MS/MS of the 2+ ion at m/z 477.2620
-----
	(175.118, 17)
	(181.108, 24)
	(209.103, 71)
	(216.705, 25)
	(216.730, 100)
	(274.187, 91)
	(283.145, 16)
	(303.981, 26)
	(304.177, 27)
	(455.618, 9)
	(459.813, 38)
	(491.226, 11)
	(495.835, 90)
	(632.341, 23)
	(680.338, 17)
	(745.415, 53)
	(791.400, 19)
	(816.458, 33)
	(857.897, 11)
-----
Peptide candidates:
1. HALVGSDVR | 99%
Modifications: none
Elemental formula: C40H68N14O13
Bond coverage: 5 of 8
Protein: Myelin protein P0 isoform X1 (mpz, A0A2R8QN30)
Position in protein: 31-39
Species: Danio rerio
Observed mass: 952.509 Da
Peaks accounted for:
- y1, 175.12
- a2, 181.11
- b2, 209.10
- y2, 274.19
- b3-H2O, 304.18
- y6, 632.34
- b7, 680.34
- y7, 745.42
- y8, 816.46

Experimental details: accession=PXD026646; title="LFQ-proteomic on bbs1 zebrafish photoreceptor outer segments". The sample originates from Danio rerio. Sample details: material: photoreceptor outer segments (retina); genotype: wild type sibling; time: adult, 5 months; extract: sucrose gradient enriched outer segments. Proteolysis: trypsin. Instrument: Q Exactive HF; fragmentation: HCD.